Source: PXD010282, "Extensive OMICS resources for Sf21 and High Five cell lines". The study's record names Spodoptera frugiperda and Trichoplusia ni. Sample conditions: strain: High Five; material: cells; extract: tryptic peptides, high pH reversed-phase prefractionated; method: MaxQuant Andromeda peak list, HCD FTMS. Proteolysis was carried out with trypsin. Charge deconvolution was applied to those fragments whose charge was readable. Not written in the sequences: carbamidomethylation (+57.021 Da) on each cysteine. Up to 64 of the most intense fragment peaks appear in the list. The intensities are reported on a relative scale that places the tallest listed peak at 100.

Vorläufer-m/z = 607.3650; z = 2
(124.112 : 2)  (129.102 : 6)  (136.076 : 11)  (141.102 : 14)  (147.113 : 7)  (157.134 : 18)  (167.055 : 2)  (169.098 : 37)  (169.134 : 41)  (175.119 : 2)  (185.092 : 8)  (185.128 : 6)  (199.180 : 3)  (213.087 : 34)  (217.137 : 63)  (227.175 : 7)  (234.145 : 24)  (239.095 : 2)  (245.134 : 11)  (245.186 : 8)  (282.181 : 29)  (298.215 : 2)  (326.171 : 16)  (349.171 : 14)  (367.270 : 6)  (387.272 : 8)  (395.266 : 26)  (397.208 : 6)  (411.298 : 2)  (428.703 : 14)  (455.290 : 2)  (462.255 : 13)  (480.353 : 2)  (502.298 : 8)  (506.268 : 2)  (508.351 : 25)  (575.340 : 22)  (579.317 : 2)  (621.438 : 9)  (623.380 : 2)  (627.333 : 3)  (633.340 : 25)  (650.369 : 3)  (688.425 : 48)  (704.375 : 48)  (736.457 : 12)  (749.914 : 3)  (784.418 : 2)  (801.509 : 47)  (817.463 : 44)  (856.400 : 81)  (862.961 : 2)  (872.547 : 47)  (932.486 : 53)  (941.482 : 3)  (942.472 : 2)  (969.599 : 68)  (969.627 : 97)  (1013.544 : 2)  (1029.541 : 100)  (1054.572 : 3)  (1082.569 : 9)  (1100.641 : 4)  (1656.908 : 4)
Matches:
1. IMPAILLIDSK [99%]
Molecular formula: C56H100N12O15S
Calculated monoisotopic mass: 1212.7152 Da
Intensity explained: 38%
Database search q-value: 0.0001
Protein's organism: Trichoplusia ni
Neutral mass: 1212.715 Da
Order not shown by the fragments: none
Annotation:
y1-H2O 129.102
y1 147.113
a2 217.137
y2 234.145
b2 245.134
int PAI 282.181
int AIL 298.215
y3 349.171
int PAIL 395.266
int AILL 411.298
int LLID 455.290
y4 462.255
int PAILL 508.351
y5 575.340
int PAILLI 621.438
y6 688.425
y7 801.509
y8 872.547
y9 969.599
y10 1100.641